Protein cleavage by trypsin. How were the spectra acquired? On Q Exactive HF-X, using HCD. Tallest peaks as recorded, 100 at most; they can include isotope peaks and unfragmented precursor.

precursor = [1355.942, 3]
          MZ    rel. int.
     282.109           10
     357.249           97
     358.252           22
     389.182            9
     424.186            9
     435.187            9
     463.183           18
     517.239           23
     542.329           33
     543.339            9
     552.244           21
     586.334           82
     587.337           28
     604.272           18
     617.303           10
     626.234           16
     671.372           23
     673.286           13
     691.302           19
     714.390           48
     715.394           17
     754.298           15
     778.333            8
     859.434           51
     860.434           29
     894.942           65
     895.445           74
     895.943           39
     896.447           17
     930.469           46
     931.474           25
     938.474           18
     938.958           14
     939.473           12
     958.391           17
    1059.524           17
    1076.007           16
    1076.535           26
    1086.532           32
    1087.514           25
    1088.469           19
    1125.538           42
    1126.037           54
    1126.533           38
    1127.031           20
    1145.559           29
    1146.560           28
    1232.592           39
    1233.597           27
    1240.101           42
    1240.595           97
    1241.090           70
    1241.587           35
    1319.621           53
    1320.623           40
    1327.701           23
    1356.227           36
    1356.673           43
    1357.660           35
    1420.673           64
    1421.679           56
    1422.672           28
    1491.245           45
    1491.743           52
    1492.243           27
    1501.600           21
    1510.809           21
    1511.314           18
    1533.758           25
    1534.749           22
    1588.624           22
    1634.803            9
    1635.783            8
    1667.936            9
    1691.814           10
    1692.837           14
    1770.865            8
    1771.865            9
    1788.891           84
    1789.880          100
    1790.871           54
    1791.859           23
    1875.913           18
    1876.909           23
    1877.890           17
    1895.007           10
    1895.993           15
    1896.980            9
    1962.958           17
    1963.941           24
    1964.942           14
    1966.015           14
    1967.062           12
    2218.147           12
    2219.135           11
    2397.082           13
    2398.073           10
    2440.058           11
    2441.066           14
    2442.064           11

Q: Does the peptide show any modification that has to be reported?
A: No reportable modification.

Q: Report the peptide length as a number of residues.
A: Its length is 38 residues.

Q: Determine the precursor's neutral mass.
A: Evaluating 3 × (m/z − 1.00728) gives 4064.804 Da.

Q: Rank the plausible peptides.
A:
  DSPYYQGFESYYSPGYAQSSPGTLTSSSQAGMEGQPLK, probability 99%

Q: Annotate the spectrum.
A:
357.249	y3
542.329	y5
671.372	y6
859.434	y8
930.469	y9
1145.559	y11
1232.592	y12
1319.621	y13
1420.673	y14
1533.758	y15
1634.803	y16
1691.814	y17
1788.891	y18
894.942	y18++
1875.913	y19
1962.958	y20
1240.101	y25++
463.183	b4
754.298	b6
958.391	b8
1770.865	y18-H2O
282.109	b3-H2O
435.187	a4
389.182	internal-PGYA
424.186	internal-PYY
517.239	internal-PGYAQ
552.244	internal-PYYQ
604.272	internal-PGYAQS
358.252	y3 isotope
860.434	y8 isotope
895.445	y18++ isotope
895.943	y18++ 2nd isotope
896.447	y18++ 3rd isotope
931.474	y9 isotope
1146.560	y11 isotope
1233.597	y12 isotope
1240.595	y25++ isotope
1241.090	y25++ 2nd isotope
1241.587	y25++ 3rd isotope
1320.623	y13 isotope
1421.679	y14 isotope
1422.672	y14 2nd isotope
1534.749	y15 isotope
1771.865	y18-H2O isotope
1789.880	y18 isotope
1790.871	y18 2nd isotope
1876.909	y19 isotope

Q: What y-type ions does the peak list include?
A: y3, y5, y6, y8, y9, y11, y12, y13, y14, y15, y16, y17, y18, y19, y20 and y25.

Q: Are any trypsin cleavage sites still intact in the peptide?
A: No missed cleavages.

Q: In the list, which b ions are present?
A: b4, b6 and b8.

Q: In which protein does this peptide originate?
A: Zinc finger protein 609 (Znf609, Q8BZ47), residues 887 to 924.